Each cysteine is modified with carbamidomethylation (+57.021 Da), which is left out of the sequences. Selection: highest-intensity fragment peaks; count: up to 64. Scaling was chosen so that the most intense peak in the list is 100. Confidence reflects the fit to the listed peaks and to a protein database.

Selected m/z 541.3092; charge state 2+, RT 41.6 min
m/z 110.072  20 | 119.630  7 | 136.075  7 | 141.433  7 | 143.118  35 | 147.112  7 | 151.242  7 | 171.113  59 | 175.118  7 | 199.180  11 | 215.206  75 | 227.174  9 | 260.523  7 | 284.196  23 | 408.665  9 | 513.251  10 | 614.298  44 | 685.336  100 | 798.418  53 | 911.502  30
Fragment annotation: 110.07 -> H immonium, 143.12 -> a2, 171.11 -> b2, 175.12 -> y1, 199.18 -> int. IL-CO, 227.17 -> int. IL, 284.20 -> b3, 513.25 -> y5, 614.30 -> y6, 685.34 -> y7, 798.42 -> y8, 911.50 -> y9
Best hit: AVILATGGHSR
How sure: very strong
Modified residues: none | Precursor error: -0.1 ppm | Intensity explained: 76% | Bond coverage: 6 of 10 | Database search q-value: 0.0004 | Neutral mass: 1080.604 Da | Stretches of unproven order: A1-V2, G7-S10

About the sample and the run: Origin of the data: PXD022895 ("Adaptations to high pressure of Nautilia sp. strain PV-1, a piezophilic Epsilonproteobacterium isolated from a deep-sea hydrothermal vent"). Species sampled: Nautilia sp. PV-1. Experimental condition: strain: PV-1; material: cells; genome: NZ_CP026530. The sample was digested using trypsin. Instrument: Q Exactive HF.